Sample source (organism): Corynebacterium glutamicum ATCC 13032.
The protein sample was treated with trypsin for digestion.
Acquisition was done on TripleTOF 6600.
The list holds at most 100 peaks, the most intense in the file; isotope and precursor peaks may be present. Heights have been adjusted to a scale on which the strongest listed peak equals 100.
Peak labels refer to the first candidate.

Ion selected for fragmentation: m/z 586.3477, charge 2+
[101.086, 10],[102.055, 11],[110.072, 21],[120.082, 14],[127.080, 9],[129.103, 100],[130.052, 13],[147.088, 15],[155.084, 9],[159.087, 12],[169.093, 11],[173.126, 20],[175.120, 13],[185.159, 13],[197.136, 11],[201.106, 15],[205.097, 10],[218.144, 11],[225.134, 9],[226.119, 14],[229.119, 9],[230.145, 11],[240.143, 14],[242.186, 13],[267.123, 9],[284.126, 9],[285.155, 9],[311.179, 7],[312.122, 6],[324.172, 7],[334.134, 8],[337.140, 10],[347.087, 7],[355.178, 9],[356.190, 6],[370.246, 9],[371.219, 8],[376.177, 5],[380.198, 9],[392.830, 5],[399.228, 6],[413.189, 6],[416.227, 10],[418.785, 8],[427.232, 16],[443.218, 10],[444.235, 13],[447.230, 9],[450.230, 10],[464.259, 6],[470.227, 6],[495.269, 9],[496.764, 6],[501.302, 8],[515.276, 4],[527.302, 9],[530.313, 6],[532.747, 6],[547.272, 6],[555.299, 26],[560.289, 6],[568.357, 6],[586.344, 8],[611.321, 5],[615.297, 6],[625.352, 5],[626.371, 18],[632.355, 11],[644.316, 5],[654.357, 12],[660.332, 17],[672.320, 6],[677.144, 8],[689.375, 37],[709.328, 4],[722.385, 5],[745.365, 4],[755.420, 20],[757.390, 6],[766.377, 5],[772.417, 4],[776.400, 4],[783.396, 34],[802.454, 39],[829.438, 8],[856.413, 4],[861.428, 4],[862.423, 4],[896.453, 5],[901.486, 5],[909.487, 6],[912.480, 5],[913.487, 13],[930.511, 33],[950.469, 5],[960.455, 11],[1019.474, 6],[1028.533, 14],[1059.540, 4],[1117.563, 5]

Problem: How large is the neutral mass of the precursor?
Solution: The neutral mass is 1170.681 Da, from (m/z − 1.00728) × 2.

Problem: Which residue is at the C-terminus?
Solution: Arginine, i.e. R.

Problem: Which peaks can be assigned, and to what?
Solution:
175.120,y(1)
464.259,y(4)
632.355,y(6)
689.375,y(7)
802.454,y(8)
930.511,y(9)
242.186,b(2)
370.246,b(3)
447.230,y(4)-NH3
913.487,y(9)-NH3
120.082,F immonium

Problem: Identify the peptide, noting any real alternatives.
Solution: LKQLGPAAFAR
Posterior probability: 99%

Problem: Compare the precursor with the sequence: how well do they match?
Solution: Error in ppm: -5.5 (calculated m/z 586.3509).

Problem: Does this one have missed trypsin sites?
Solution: The enzyme failed to cut after K2, giving a count of 1.

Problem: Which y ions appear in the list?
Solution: y1, y4, y6, y7, y8 and y9.